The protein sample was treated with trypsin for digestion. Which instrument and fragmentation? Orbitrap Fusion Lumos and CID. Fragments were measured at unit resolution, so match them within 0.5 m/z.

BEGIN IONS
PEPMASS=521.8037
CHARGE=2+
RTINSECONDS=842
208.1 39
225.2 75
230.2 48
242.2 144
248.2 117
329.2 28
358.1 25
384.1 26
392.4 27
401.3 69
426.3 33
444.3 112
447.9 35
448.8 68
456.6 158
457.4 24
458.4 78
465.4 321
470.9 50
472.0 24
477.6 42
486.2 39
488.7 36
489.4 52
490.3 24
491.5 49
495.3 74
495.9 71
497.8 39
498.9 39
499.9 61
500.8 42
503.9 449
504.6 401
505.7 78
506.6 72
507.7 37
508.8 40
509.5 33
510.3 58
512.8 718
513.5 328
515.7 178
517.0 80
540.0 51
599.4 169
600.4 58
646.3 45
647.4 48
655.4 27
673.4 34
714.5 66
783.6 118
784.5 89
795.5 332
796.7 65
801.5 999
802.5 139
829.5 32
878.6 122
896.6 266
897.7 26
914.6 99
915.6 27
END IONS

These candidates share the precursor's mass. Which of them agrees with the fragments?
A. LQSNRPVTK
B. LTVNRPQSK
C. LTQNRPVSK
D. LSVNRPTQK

Best fit: A
b and y ions matched to peaks: 13 for A, 4 for B, 4 for C and 3 for D.

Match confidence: secure
What each peak is: 225.2 b2-NH3+; 230.2 y2-H2O+; 242.2 b2+; 248.2 y2+; 401.3 y7++; 444.3 y4+; 465.4 y8++; 512.8 precursor-H2O++; 599.4 b5+; 714.5 y6+; 783.6 y7-H2O+; 795.5 b7+; 796.7 b7+ isotope; 801.5 y7+; 802.5 y7+ isotope; 878.6 b8-H2O+; 896.6 b8+; 897.7 b8+ isotope